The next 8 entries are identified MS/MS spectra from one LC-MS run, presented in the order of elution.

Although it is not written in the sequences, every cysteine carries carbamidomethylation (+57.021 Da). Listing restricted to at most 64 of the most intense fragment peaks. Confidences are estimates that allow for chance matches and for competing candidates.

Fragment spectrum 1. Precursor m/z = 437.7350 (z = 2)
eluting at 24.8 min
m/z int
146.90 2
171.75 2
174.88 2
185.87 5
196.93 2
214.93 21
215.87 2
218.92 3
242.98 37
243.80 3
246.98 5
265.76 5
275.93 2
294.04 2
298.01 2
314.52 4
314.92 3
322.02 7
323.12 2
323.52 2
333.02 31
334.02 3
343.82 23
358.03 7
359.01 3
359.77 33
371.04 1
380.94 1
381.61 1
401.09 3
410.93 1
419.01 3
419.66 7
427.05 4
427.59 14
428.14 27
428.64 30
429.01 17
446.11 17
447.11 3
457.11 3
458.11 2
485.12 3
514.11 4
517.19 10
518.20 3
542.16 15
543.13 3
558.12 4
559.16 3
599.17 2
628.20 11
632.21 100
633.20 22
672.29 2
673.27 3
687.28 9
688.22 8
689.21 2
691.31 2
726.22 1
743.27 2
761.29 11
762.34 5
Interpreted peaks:
174.88  y1
275.93  y2
333.02  y3
446.11  y4
517.19  y5
632.21  y6
761.29  y7
242.98  b2
358.03  b3
542.16  b5
599.17  b6
428.14  y4-18
743.27  y7-18
214.93  a2
401.09  a4
428.64  precursor-18(2+)
447.11  y4 M+1
518.20  y5 M+1
543.13  b5 M+1
633.20  y6 M+1
762.34  y7 M+1
Proposed sequence: IEDALGTR (near certain, 99%)

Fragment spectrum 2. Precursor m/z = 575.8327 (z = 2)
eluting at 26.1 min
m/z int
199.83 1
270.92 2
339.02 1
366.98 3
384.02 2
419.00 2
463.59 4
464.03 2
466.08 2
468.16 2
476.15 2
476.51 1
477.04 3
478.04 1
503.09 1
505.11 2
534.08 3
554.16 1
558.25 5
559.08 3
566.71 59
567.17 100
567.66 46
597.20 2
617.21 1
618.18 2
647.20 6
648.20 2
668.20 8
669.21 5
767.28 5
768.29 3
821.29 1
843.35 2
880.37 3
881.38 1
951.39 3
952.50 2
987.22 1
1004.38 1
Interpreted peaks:
468.16  y4
668.20  y6
767.28  y7
880.37  y8
951.39  y9
554.16  b6
366.98  b4-17
567.17  precursor-18(2+)
669.21  y6 M+1
768.29  y7 M+1
881.38  y8 M+1
952.50  y9 M+1
Proposed sequence: QAALVAEHIAK (near certain, 99%)

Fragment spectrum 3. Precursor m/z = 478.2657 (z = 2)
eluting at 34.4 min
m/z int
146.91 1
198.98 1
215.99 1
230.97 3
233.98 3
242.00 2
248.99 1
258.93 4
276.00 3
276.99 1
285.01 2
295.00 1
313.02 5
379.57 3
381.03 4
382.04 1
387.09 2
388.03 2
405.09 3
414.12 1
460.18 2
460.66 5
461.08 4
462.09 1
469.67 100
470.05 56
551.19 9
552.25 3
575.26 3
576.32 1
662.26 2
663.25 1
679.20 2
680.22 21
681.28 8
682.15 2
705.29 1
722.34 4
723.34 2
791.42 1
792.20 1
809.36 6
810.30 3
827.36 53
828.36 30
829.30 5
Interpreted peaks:
233.98  y2
381.03  y3
551.19  y5
680.22  y6
827.36  y7
276.00  b2
405.09  b3
575.26  b5
722.34  b6
258.93  b2-17
470.05  precursor-17(2+)
552.25  y5 M+1
576.32  b5 M+1
681.28  y6 M+1
723.34  b6 M+1
828.36  y7 M+1
Proposed sequence: KFEGLFSK (near certain, 99%)

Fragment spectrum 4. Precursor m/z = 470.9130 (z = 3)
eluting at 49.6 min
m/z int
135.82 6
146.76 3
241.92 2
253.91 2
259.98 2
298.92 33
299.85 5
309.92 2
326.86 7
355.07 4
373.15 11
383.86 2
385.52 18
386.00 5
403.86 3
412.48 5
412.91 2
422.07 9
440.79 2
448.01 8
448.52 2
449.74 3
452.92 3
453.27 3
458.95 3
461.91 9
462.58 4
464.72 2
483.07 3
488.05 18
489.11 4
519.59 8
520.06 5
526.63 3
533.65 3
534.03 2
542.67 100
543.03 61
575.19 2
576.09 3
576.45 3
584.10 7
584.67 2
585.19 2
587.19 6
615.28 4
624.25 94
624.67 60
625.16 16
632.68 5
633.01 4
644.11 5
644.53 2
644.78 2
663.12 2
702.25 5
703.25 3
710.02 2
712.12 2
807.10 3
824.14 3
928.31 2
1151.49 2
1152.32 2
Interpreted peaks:
259.98  y2
373.15  y3
488.05  y4
587.19  y5
702.25  y6
928.31  y8
542.67  y9(2+)
624.25  y10(2+)
326.86  b2
483.07  b3
824.14  b6
412.48  b6(2+)
461.91  b7(2+)
519.59  b8(2+)
576.09  b9(2+)
632.68  b10(2+)
533.65  y9-18(2+)
298.92  a2
489.11  y4 M+1
Proposed sequence: YYRPEDVDLLK (near certain, 99%)

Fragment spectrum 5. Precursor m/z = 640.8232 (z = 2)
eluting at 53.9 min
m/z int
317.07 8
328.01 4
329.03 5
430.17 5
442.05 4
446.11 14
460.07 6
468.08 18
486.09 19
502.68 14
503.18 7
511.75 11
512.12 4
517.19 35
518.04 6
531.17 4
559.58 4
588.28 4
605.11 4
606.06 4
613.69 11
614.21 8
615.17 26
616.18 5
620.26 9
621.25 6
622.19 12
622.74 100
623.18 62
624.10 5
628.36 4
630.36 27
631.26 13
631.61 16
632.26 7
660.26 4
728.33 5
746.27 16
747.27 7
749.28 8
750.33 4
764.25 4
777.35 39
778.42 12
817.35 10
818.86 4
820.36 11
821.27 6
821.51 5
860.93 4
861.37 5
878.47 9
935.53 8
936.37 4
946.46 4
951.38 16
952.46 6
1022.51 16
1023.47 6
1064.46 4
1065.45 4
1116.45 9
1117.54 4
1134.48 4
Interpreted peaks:
317.07  y3
446.11  y4
517.19  y5
630.36  y6
777.35  y7
878.47  y8
935.53  y9
1022.51  y10
511.75  y10(2+)
764.25  b7
861.37  y8-17
502.68  y10-18(2+)
328.01  b3-18
486.09  b5-18
746.27  b7-18
817.35  b8-18
1116.45  b11-18
623.18  a6
631.61  precursor-18(2+)
518.04  y5 M+1
631.26  y6 M+1
747.27  b7-18 M+1
778.42  y7 M+1
1023.47  y10 M+1
1117.54  b11-18 M+1
Proposed sequence: EESGTFLAEGLK (near certain, 99%)

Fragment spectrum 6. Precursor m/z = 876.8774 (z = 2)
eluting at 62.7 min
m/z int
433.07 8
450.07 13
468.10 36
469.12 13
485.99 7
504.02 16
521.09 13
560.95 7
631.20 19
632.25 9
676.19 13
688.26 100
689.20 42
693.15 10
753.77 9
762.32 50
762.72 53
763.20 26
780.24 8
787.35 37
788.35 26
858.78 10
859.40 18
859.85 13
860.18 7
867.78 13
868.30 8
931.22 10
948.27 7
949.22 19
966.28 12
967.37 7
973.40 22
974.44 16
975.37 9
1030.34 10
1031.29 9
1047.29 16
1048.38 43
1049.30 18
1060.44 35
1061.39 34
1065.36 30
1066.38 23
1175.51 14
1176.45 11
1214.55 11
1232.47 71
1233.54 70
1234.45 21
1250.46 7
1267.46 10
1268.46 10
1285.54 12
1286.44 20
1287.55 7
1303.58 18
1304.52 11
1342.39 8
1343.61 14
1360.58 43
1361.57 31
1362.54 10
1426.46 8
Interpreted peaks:
468.10  y4
631.20  y5
688.26  y6
787.35  y7
973.40  y8
1060.44  y9
1175.51  y10
1232.47  y11
1303.58  y12
1360.58  y13
762.72  y14(2+)
450.07  b4
521.09  b5
693.15  b7
780.24  b8
966.28  b9
1065.36  b10
1342.39  b13
433.07  b4-17
504.02  b5-17
676.19  b7-17
948.27  b9-18
949.22  b9-17
1047.29  b10-18
1048.38  b10-17
1267.46  b12-18
1268.46  b12-17
1426.46  b14-17
1285.54  b12 or y12-18
867.78  precursor-18(2+)
469.12  y4 M+1
632.25  y5 M+1
689.20  y6 M+1
967.37  b9 M+1
974.44  y8 M+1
1049.30  b10-17 M+1
1066.38  b10 M+1
1176.45  y10 M+1
1233.54  y11 M+1
1304.52  y12 M+1
1361.57  y13 M+1
Proposed sequence: DNYGAGDSWVGYGTYK (near certain, 99%)

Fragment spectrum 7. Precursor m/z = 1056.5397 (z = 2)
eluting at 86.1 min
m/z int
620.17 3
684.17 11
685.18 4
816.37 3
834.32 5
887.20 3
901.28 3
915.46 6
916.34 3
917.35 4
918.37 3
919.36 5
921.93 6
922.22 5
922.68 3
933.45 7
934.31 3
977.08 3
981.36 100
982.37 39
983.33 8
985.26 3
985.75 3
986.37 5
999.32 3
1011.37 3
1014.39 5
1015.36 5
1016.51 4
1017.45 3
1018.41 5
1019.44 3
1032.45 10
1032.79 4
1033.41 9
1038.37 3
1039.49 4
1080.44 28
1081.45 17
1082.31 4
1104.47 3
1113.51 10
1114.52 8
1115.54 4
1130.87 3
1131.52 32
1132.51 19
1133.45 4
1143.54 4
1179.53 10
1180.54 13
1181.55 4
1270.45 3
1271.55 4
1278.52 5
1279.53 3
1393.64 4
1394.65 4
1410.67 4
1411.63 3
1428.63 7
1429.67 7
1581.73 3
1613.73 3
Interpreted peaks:
684.17  y5
981.36  y8
1080.44  y9
1179.53  y10
1278.52  y11
1393.64  y12
1613.73  y14
834.32  b9
933.45  b10
1032.45  b11
1131.52  b12
1428.63  b15
816.37  b9-18
915.46  b10-18
1014.39  b11-18
1113.51  b12-18
1410.67  b15-18
685.18  y5 M+1
916.34  b10-18 M+1
934.31  b10 M+1
982.37  y8 M+1
1081.45  y9 M+1
1114.52  b12-18 M+1
1132.51  b12 M+1
1279.53  y11 M+1
1411.63  b15-18 M+1
1429.67  b15 M+1
Proposed sequence: LLAGGSGYDVVVPTVSFM(+15.99)QR (very likely, 90%)

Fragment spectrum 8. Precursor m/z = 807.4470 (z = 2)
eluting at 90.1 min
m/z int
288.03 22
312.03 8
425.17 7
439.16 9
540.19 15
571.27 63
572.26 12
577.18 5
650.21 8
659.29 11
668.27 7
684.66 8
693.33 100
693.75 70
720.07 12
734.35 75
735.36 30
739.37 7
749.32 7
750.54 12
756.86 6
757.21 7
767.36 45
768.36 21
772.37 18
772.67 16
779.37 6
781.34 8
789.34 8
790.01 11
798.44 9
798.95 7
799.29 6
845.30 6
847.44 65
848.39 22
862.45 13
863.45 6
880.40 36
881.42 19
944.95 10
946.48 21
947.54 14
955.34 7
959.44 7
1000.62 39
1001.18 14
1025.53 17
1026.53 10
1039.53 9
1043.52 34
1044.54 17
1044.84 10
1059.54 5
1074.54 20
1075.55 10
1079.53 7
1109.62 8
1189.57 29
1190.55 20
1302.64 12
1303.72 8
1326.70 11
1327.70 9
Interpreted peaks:
288.03  y2
571.27  y5
734.35  y6
847.44  y7
946.48  y8
1074.54  y9
1189.57  y10
1302.64  y11
756.86  y13(2+)
312.03  b3
425.17  b4
540.19  b5
668.27  b6
767.36  b7
880.40  b8
1043.52  b9
1326.70  b12
650.21  b6-18
749.32  b7-18
862.45  b8-18
1025.53  b9-18
739.37  a7
798.44  precursor-18(2+)
572.26  y5 M+1
735.36  y6 M+1
768.36  b7 M+1
848.39  y7 M+1
881.42  b8 M+1
947.54  y8 M+1
1044.54  b9 M+1
1075.55  y9 M+1
1190.55  y10 M+1
1303.72  y11 M+1
1327.70  b12 M+1
Proposed sequence: TPLLDQVIYPADLR (near certain, 99%)

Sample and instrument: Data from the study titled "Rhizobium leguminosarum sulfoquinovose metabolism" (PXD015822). organism=Rhizobium cf. leguminosarum. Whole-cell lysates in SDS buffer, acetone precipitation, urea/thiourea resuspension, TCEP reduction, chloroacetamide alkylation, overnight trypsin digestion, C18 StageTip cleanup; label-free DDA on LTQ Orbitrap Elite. Digestion protease: trypsin. The instrument was LTQ Orbitrap Elite, and the fragmentation method was CID. The fragment scans are low resolution (about ±0.5 m/z).